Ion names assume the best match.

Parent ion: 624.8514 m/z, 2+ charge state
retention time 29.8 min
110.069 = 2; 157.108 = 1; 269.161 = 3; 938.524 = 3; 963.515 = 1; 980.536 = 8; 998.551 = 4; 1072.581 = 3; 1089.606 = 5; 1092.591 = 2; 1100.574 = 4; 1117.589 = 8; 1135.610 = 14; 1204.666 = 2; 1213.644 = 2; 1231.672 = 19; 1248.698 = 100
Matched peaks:
269.161  y2
1092.591  y8
980.536  b7
1117.589  b8
963.515  b7-NH3
1100.574  b8-NH3
1089.606  a8
1248.698  precursor
110.069  imm H
Rank 1: RYQTKFRHL
ID confidence: 90%
Could also be: n/a
Molecular formula: C57H89N19O13
Monoisotopic mass: 1247.6887 Da
Mass error: -0.4 ppm
Intensity explained: 73%
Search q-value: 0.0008
From protein: Centrosomal protein of 89 kDa (CEP89, Q96ST8)
Protein positions: 331-339
Protein's organism: Homo sapiens
Precursor neutral mass: 1247.688 Da
Residues the ladder does not order: Y2-R7

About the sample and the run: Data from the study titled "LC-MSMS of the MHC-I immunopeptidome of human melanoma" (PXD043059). Sampled organism(s): Homo sapiens. Experimental condition: extract: MHC class I immunoprecipitated peptides. The peptides were analyzed without enzymatic digestion. Recorded on orbitrap.